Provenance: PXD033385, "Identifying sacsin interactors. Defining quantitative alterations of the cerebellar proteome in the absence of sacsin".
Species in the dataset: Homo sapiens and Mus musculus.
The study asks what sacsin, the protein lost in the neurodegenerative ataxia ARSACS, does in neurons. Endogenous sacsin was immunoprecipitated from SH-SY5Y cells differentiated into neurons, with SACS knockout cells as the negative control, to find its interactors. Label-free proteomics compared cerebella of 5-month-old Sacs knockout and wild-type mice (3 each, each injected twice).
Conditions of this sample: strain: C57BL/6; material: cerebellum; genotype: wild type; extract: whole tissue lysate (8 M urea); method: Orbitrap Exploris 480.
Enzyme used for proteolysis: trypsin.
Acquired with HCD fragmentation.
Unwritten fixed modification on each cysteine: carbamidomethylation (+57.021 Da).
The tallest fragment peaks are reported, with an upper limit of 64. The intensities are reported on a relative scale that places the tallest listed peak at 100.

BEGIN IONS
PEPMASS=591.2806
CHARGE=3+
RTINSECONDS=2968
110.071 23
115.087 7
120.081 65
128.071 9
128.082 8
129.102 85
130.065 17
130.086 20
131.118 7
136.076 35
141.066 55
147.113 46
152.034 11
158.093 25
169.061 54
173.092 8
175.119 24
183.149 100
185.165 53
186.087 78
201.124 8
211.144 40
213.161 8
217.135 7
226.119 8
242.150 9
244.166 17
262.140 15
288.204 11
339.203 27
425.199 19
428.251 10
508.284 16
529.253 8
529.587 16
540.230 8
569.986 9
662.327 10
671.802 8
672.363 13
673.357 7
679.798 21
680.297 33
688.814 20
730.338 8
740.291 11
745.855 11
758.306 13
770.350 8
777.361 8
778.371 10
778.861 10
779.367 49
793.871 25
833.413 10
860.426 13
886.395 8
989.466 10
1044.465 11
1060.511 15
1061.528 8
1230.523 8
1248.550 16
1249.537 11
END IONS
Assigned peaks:
147.113,y1
262.140,y2
425.199,y3
540.230,y4
758.306,y5
886.395,y6
1044.465,y8
1248.550,y10
688.814,y11++
793.871,y13++
529.587,y13+++
186.087,b2
129.102,y1-H2O
130.086,y1-NH3
740.291,y5-H2O
679.798,y11-H2O++
680.297,y11-NH3++
169.061,b2-NH3
158.093,a2
339.203,internal-PIQ
120.081,imm(F)
136.076,imm(Y)
Best match: ANPIQGFSAKW[+31.9898]DYDK
Certainty: 90%
Other contenders: none
Elemental formula: C80H114N20O26 | Monoisotopic mass: 1770.8213 Da | Share of listed intensity explained: 48% | Backbone bonds with an ion: 10 of 14 | Source protein: Cytochrome c oxidase subunit 4 isoform 1, mitochondrial (Cox4i1, P19783) | Order not fixed by the main ion series: A1-N2, P3-I4, G6-F7, S8-A9